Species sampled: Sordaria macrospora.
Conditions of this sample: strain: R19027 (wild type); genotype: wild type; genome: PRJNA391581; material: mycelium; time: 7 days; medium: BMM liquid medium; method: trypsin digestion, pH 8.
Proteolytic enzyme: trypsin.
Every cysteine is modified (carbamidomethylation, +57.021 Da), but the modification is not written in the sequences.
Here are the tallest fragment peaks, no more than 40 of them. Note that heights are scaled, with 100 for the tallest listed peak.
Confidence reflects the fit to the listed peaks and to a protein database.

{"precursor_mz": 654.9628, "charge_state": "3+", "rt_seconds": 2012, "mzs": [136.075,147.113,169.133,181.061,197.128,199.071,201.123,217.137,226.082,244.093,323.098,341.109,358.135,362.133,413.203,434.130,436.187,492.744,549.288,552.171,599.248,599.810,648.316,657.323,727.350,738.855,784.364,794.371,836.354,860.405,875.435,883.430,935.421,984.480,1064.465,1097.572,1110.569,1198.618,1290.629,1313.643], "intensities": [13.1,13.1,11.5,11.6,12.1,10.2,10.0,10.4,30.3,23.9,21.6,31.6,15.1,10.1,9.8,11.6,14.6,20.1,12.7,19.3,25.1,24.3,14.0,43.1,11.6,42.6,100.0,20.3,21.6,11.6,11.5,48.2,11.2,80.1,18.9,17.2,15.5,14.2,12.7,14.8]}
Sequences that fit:
- ENDQYDTLTVGKYCEK (prob. 99%)
Mods: only the fixed ones
Chemical formula: C83H127N21O32S
Theoretical neutral mass: 1961.8677 Da
Error: -0.6 ppm
Intensity explained: 75%
Cleavages seen: 12 of 15
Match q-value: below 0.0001
From protein: Clathrin heavy chain (SMACR_05963, A0A8S8ZQY1)
Precursor neutral mass: 1961.867 Da
Identified fragments:
y6	784.364
y8	984.480
y7	883.430
y11^2	657.323
y12^2	738.855
b3-H2O	341.109
b2-H2O	226.082
y4	599.248
y10^2	599.810
b2	244.093
y13-NH3^2	794.371
y8^2	492.744
y9	1097.572
int NDQ	358.135
y11	1313.643
y3	436.187
y10	1198.618
y11-H2O^2	648.316
immonium Y	136.075
y1	147.113
y9^2	549.288
y14^2	860.405
y5	727.350
int TV	201.123